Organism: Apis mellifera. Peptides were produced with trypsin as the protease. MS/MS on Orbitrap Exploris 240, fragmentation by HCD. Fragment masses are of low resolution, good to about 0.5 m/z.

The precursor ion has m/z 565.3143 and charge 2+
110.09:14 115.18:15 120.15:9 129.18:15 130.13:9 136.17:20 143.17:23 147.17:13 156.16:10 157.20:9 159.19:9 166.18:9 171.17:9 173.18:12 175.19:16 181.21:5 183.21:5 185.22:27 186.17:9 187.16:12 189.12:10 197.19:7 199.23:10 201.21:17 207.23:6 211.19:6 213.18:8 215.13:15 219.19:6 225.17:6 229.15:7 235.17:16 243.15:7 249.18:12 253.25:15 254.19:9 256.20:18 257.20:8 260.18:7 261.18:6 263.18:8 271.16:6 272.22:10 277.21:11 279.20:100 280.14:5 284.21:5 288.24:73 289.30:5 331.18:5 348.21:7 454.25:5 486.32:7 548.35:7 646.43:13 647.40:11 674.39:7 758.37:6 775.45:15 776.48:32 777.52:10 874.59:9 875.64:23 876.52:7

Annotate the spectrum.
y1+ +R (175.19); y2+ +L (288.24); y5+ +TQE (646.43); y6+ +E (775.45); y7+ +V (874.59); b2+ +AA (143.17); b3+ +L (256.20); y2-NH3+ (271.16); y6-NH3+ (758.37); a2+ (115.18)

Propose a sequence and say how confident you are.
{"AALVETQELR": 0.99}

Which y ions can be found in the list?
y1, y2, y5, y6 and y7.

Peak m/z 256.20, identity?
The peak at m/z 256.20 comes from b3+, that is, the first 3 residues (AAL), charge 1+.

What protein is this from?
Extended synaptotagmin-1 isoform X1 (LOC413001, A0A7M7GXP4), residues 430 to 439.

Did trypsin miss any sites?
No site was missed.